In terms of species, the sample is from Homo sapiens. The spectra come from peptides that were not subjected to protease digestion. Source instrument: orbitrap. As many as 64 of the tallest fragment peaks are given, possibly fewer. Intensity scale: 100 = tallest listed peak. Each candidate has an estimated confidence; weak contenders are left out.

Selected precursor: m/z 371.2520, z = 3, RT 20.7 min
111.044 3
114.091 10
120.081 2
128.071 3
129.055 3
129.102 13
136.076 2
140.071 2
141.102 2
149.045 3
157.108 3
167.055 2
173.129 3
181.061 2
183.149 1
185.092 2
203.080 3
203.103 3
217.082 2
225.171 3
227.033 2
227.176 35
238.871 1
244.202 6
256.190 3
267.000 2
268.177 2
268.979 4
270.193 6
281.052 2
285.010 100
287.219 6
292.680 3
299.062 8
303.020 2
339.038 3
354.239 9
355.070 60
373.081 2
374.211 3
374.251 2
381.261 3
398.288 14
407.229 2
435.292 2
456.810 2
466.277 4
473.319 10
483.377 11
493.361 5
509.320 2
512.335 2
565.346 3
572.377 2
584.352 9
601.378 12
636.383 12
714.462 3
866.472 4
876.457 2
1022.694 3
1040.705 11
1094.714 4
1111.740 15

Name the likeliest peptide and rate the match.
RLKIQVRKA
Reliability: firm

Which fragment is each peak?
374.251 y3, 473.319 y4, 601.378 y5, 714.462 y6, 270.193 b2, 398.288 b3, 256.190 b4^2+, 1022.694 b8, 584.352 y5-NH3, 292.680 y5-NH3^2+, 381.261 b3-NH3, 493.361 b4-H2O, 1111.740 prec